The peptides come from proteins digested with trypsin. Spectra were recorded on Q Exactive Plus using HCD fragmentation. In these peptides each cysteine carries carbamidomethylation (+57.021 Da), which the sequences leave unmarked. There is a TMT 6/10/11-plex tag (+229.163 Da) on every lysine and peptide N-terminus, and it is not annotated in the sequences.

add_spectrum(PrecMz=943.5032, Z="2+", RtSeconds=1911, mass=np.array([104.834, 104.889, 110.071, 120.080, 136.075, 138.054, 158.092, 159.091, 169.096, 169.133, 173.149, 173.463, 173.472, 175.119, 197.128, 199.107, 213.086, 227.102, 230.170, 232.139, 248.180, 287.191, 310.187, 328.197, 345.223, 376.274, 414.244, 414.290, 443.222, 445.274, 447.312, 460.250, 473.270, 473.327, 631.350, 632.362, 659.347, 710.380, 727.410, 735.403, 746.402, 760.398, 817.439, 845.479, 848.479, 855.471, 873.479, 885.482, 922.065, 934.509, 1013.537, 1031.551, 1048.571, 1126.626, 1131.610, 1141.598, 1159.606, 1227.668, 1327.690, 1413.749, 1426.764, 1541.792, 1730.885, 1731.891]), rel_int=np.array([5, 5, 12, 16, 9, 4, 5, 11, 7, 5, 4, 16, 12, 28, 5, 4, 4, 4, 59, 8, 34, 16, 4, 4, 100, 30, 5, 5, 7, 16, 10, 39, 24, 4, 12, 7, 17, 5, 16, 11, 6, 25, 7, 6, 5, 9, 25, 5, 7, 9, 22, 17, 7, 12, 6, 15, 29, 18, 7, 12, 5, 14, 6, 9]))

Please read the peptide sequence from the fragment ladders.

Charge 2+ and m/z 943.5032 put the neutral mass of the precursor at 1884.992 Da.

y ladder (C-terminus first), start = water + proton (19.018):
y1 175.119: +156.101 = R
y3 345.223: +170.104 = a mass that would fit A + V, or G + L/I
y4 460.250: +115.027 = tentatively D
y 727.410: +267.160 = a gap (residues unknown)
y 855.471: +128.061 = Q
y 1013.537: +158.066 = a mass that would fit A + S, or G + T
y 1126.626: +113.089 = L/I
y 1227.668: +101.042 = T
y 1413.749: +186.081 = W
Remainder from the last y ion to MH+: 472.25 = a mass that would fit D + Q, or E + N, or G + W, after taking off the terminal +229.16

b series read N-terminus first; origin at a proton (1.007):
b1 287.191: +286.184 = G with the terminal +229.16
b2 473.270: +186.079 = W
b3 659.347: +186.077 = W
b4 760.398: +101.051 = T
b5 873.479: +113.081 = L/I
b7 1031.551: +158.072 = a mass that would fit A + S, or G + T
b8 1159.606: +128.055 = Q
b10 1327.690: +168.084 = a mass that would fit A + P
b11 1426.764: +99.074 = V
b12 1541.792: +115.028 = tentatively D
The gap from the last b ion to the whole peptide (MH+, less water) is 326.20, which corresponds to a gap (residues unknown)

Result: GWWTL(158.072 Da)Q(168.084 Da)V(115.028 Da)(170.104 Da)R, incomplete where a mass is shown. L = Leu or Ile.

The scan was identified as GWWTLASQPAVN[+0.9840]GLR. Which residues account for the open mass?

- AS: calculated 158.069, observed 158.072
- PA: calculated 168.090, observed 168.084
- N[+0.9840]: calculated 115.027, observed 115.028
- GL: calculated 170.106, observed 170.104
Calculated mass 1885.005 Da; observed 1884.992 Da.

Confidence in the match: almost certain, 99%
Interpreted peaks:
345.22	y3
230.17	tag ion
460.25	y4
1159.61	b8
175.12	y1
760.40	b4
873.48	b5
473.27	b2
1013.54	y10
1227.67	y12
659.35	b3
1031.55	b7
727.41	y7
287.19	b1
445.27	a2
1141.60	b8-H2O
1541.79	b12
1126.63	y11
1413.75	y13
631.35	a3
159.09	Imm-W
855.47	y8
934.51	precursor-H2O++
169.10	int(PA)
443.22	y4-NH3
1327.69	b10
1131.61	a8
158.09	y1-NH3
1426.76	b11
710.38	y7-NH3
328.20	y3-NH3